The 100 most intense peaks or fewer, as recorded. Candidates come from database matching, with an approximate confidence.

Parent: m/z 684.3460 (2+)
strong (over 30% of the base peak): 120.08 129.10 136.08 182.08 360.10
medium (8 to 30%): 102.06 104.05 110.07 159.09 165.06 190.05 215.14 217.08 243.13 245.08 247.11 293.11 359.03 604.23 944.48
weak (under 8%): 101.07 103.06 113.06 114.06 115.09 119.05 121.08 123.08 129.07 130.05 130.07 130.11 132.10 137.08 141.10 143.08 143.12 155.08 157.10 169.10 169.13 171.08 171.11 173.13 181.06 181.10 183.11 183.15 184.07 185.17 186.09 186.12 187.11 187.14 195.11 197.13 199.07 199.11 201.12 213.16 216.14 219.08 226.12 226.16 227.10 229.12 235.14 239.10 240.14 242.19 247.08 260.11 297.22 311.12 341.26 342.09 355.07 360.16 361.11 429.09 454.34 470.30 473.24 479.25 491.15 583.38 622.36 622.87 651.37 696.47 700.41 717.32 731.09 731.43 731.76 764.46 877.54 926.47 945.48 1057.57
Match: DEDMLLKVLEY (confidence 99%)
Formula: C61H98N12O21S
Calculated mass: 1366.6690 Da
Precursor mass error: +6.2 ppm
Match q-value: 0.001
Protein match: Secretogranin-2 (Scg2, Q03517)
Protein's organism: Mus musculus
Residues the ladder does not order: D1-E2, K7-V8
Explained peaks:
ion	m/z
Imm-Y	136.08
b3	360.10
y1	182.08
a2	217.08
b2	245.08
y2-H2O	293.11
Imm-E	102.06
Imm-M	104.05
b8	944.48
b5	604.23
b4	491.15
y5	651.37
y6	764.46
internal DML	360.16
internal LLKV	454.34
internal KVLE	470.30
b6	717.32
Imm-Y M+1	137.08
y7	877.54
internal LKV	341.26
b9	1057.57
b3 M+1	361.11
internal DMLL	473.24
b3-H2O	342.09
y2	311.12
b8 M+1	945.48
b8-H2O	926.47

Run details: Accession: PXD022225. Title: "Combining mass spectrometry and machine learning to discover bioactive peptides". The sample was obtained from Mus musculus. Sample details: material: brain; strain: C57BL/KS; genotype: Lepr db/+; health: lean control; time: age 15 weeks. The analysis was done without digesting the sample with a protease. The experiment used HCD for fragmentation.